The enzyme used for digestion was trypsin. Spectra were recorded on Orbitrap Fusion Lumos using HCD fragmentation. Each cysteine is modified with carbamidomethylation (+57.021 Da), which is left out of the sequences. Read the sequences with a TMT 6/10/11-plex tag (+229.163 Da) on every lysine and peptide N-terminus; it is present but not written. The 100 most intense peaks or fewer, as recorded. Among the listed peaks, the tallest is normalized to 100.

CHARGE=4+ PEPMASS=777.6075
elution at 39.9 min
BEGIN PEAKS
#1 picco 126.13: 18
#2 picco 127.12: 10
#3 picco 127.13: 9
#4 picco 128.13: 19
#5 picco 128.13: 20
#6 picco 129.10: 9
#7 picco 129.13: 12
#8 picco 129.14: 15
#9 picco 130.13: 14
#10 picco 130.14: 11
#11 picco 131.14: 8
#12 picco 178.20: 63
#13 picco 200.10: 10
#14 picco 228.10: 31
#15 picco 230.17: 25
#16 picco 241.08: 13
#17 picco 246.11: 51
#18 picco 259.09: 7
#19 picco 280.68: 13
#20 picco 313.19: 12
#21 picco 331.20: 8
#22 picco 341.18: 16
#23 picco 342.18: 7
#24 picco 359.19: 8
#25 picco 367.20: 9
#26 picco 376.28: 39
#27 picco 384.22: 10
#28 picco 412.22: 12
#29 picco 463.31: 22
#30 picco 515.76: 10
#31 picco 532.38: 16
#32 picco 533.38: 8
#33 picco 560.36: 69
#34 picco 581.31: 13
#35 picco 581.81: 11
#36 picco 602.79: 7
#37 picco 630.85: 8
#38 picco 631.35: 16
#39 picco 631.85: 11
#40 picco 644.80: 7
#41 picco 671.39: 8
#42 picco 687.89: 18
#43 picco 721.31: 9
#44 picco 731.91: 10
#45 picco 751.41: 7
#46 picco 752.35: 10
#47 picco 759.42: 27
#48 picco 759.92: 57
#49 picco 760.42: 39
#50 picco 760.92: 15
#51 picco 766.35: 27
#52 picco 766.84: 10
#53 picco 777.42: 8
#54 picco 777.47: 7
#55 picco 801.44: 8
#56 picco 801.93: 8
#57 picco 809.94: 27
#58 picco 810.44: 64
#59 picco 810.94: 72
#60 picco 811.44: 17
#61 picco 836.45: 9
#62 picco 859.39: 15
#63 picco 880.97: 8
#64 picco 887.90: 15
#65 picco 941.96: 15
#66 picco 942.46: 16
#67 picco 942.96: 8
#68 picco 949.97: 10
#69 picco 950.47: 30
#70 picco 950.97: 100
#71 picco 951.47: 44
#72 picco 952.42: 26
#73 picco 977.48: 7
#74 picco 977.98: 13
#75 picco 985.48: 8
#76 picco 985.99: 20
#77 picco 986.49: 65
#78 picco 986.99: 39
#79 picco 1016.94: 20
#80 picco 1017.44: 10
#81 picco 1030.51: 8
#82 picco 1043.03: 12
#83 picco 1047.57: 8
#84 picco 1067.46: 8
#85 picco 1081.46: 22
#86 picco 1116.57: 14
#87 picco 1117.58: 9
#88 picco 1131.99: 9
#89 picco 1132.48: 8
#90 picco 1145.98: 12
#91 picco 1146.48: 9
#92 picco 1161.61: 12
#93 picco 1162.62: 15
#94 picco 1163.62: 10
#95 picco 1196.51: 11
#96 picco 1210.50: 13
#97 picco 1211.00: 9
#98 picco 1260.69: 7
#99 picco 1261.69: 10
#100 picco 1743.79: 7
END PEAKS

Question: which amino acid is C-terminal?
It is lysine (K).

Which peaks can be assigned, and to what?
- y(1)+, 376.28
- y(2)+, 463.31
- y(3)+, 560.36
- y(3)++, 280.68
- y(8)++, 602.79
- b(6)+, 1030.51
- b(6)++, 515.76
- b(8)++, 644.80
- b(10)++, 766.35
- b(11)++, 859.39
- b(12)++, 887.90
- b(13)++, 952.42
- b(14)++, 1016.94
- b(15)++, 1081.46
- b(15)+++, 721.31
- b(16)++, 1145.98
- b(17)++, 1210.50
- y(4)-NH3+, 671.39
- intact tag, 230.17
- tag reporter, 126.13
- tag reporter, 127.12
- tag reporter, 127.13
- tag reporter, 128.13
- tag reporter, 128.13
- tag reporter, 129.13
- tag reporter, 129.14
- tag reporter, 130.13
- tag reporter, 130.14
- tag reporter, 131.14
- b(10)++ M+1, 766.84
- b(14)++ M+1, 1017.44
- b(16)++ M+1, 1146.48
- b(17)++ M+1, 1211.00

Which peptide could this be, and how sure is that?
- RREDEDEENEWGEEEEEQPSK - 0.99

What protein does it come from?
Spliceosome associated factor 3, U4/U6 recycling protein (Sart3, Q9JLI8), residues 624 to 644.